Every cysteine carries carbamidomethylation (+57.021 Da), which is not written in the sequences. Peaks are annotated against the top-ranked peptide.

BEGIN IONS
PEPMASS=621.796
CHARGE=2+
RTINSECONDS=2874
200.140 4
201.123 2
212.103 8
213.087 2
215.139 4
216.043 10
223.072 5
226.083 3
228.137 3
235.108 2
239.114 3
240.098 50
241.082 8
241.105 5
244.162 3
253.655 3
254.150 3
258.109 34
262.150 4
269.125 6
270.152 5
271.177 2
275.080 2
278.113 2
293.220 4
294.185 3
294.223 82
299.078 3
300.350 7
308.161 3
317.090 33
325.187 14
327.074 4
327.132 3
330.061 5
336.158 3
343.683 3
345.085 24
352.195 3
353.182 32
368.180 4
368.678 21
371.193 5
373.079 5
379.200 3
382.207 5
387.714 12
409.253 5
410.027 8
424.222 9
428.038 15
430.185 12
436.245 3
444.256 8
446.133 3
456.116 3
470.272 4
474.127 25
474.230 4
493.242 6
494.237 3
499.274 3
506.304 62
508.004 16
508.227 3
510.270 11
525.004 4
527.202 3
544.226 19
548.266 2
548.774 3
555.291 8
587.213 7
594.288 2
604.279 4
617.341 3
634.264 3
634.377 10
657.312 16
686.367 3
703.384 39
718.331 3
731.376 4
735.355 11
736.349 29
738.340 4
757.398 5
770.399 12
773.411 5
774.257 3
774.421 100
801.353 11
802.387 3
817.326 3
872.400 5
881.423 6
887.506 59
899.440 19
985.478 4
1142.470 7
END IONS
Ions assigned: 294.223 = y2 | 409.253 = y3 | 506.304 = y4 | 801.353 = y6 | 872.400 = y7 | 985.478 = y8 | 493.242 = y8^2 | 258.109 = b2 | 371.193 = b3 | 617.341 = y5-NH3 | 703.384 = y6-H3PO4 | 352.195 = y6-H3PO4^2 | 774.421 = y7-H3PO4 | 387.714 = y7-H3PO4^2 | 887.506 = y8-H3PO4 | 444.256 = y8-H3PO4^2 | 548.266 = y9-H2O^2 | 240.098 = b2-H2O | 241.082 = b2-NH3 | 353.182 = b3-H2O | 424.222 = b4-H2O | 736.349 = b7-H3PO4 | 817.326 = b7-NH3 | 213.087 = internal PD
Call: EQLAS(ph)QPDLR(+6) [99%]
Elemental formula: C42[13C]6H82N15O21P
Theoretical neutral mass: 1241.5749 Da
Explained intensity: 53%
Backbone bonds with an ion: 6 of 9
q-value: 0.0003
Source protein: E3 ubiquitin-protein ligase RNF6 (RNF6, Q9Y252)
Protein positions: 81-90
Residues whose order the peaks leave open: E1-Q2, S5-Q6, L9-R10

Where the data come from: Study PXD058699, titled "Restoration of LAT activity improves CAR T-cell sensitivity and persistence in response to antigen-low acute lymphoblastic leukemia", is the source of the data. Taxonomy: Homo sapiens. Experimental condition: strain: Jurkat (CD22BBz CAR clone) co-incubated with NALM6; material: cells; time: 15 min co-incubation; extract: phosphopeptides (TiO2 and Fe-NTA enrichment); fraction: high pH fraction 6. Proteolysis: trypsin. Instrument used: Q Exactive HF-X. Fragmentation used: HCD.